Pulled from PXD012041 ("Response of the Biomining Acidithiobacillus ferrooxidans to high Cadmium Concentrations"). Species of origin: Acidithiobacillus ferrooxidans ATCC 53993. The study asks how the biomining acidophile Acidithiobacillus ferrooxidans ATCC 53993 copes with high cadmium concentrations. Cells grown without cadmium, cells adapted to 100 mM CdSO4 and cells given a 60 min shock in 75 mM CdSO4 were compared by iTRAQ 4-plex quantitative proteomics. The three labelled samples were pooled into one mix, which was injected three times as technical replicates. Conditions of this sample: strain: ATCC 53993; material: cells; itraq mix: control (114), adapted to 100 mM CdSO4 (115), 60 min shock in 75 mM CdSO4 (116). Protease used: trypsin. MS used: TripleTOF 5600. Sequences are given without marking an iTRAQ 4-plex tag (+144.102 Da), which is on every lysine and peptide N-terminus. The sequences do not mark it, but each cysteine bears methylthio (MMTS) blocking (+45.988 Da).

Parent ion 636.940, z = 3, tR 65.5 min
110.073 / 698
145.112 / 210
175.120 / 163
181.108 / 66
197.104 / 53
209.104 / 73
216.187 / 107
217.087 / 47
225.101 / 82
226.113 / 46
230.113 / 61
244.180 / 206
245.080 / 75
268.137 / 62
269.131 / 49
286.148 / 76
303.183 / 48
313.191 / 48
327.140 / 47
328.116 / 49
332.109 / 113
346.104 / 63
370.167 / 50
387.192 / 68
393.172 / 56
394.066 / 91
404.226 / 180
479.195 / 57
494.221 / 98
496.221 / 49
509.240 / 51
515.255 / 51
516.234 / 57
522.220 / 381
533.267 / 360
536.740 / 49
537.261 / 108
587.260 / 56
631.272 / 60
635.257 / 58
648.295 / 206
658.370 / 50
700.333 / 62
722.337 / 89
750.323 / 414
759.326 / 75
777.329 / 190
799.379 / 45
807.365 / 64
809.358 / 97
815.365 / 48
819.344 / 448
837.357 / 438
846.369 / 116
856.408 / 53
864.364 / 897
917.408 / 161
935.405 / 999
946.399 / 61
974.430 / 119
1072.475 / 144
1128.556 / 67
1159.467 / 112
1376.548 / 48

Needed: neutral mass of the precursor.
Multiplying (m/z − 1.00728) by 3 gives a neutral mass of 1907.798 Da.

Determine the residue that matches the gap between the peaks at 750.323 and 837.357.
The observed gap, 87.034, agrees with the residue mass of serine (S), 87.032.

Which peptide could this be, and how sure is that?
{"VCEDLSHASEDETQR": "99%"}

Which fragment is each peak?
y1: 175.120
y2: 303.183
y3: 404.226
y4: 533.267
y5: 648.295
y6: 777.329
y7: 864.364
y8: 935.405
y9: 1072.475
y9++: 536.740
b1: 244.180
b2: 393.172
b3: 522.220
b5: 750.323
b6: 837.357
b7: 974.430
b10++: 631.272
b11: 1376.548
y2-NH3: 286.148
y3-NH3: 387.192
y4-H2O: 515.255
y4-NH3: 516.234
y6-H2O: 759.326
y7-H2O: 846.369
y8-H2O: 917.408
b6-H2O: 819.344
a1: 216.187
a3: 494.221
a5: 722.337
int HA-CO: 181.108
int SH-CO: 197.104
int HA: 209.104
int SH: 225.101
int TQ: 230.113
int SED: 332.109
imm H: 110.073

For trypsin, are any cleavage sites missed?
Missed sites: 0.

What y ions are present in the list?
y1, y2, y3, y4, y5, y6, y7, y8 and y9.

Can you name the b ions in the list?
b1, b2, b3, b5, b6, b7, b10 and b11.